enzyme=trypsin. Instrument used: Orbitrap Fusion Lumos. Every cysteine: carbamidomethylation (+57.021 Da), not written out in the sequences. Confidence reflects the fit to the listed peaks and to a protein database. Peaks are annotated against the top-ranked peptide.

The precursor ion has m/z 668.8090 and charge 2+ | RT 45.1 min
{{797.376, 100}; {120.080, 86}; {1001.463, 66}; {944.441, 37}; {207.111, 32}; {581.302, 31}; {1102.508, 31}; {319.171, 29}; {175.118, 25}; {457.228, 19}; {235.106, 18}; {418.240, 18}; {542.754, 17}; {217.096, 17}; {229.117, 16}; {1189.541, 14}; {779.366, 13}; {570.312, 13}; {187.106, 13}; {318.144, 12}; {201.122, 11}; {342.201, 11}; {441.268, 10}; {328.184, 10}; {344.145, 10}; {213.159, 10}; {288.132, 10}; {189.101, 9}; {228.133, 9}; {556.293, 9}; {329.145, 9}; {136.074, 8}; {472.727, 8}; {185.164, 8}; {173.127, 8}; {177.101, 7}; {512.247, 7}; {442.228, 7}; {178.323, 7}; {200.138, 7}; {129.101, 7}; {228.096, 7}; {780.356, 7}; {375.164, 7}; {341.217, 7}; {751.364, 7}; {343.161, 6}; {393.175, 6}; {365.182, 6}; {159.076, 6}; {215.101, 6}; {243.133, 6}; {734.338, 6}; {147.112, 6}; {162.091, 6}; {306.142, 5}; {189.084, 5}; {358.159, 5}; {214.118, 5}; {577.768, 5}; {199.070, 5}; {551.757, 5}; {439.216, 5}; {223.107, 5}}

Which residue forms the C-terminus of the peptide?
Arginine [R].

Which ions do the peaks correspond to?
797.376	y7
120.080	F immonium
1001.463	y9
944.441	y8
207.111	a2
581.302	y5
1102.508	y10
319.171	y3
175.118	y1
235.106	b2
418.240	y4
542.754	y10-H2O++
217.096	b2-H2O
1189.541	y11
779.366	y7-H2O
318.144	b3-H2O
288.132	internal TGF-H2O
136.074	Y immonium
472.727	y8++
375.164	b4-H2O
393.175	b4
365.182	a4
159.076	internal TG
306.142	internal TGF
189.084	internal ST
551.757	y10++

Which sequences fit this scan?
FSTGFESYVGSR - 99%